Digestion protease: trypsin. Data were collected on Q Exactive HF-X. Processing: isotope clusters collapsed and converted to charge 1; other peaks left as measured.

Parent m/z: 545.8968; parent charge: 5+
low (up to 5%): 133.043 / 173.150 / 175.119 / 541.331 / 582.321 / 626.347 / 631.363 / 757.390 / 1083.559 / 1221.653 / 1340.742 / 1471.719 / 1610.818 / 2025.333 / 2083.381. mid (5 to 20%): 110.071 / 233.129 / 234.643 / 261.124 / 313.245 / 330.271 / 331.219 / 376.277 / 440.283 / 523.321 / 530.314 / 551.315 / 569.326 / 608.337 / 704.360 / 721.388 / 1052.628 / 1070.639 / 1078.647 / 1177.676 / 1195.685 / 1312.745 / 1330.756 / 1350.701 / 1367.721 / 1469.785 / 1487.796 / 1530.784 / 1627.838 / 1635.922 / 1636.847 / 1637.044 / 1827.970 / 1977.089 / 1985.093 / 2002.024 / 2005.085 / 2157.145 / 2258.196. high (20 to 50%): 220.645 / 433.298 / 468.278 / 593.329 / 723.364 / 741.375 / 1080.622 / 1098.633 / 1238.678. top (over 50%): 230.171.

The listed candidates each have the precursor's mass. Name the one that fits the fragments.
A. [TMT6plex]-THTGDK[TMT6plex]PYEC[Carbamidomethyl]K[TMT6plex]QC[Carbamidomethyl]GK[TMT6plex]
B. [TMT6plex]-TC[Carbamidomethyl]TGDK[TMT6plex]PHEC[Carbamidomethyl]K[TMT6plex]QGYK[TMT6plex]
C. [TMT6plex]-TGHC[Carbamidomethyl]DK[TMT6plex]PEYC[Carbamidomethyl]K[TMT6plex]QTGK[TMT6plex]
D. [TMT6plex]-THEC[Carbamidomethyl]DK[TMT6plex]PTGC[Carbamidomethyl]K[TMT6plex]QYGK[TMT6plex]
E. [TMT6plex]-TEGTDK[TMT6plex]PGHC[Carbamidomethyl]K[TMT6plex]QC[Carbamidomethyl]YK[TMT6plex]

A, namely [TMT6plex]-THTGDK[TMT6plex]PYEC[Carbamidomethyl]K[TMT6plex]QC[Carbamidomethyl]GK[TMT6plex].

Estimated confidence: 99%
Labelled peaks:
376.277,y1
433.298,y2
593.329,y3
721.388,y4
1078.647,y5
1238.678,y6
1367.721,y7
1530.784,y8
1627.838,y9
1985.093,y10
2157.145,y12
2258.196,y13
331.219,b1
468.278,b2
234.643,b2(2+)
569.326,b3
626.347,b4
741.375,b5
1098.633,b6
1195.685,b7
1487.796,b9
2005.085,b11
704.360,y4-NH3
1221.653,y6-NH3
1350.701,y7-NH3
757.390,y8-NH3(2+)
1610.818,y9-NH3
551.315,b3-H2O
608.337,b4-H2O
723.364,b5-H2O
1080.622,b6-H2O
1177.676,b7-H2O
1340.742,b8-H2O
1469.785,b9-H2O
440.283,a2
541.331,a3
1070.639,a6
1977.089,a11
233.129,int. PY-CO
261.124,int. PY
530.314,int. GDK[TMT6plex]
631.363,int. TGDK[TMT6plex]
110.071,immonium H
133.043,immonium C(cam)
230.171,cleaved tag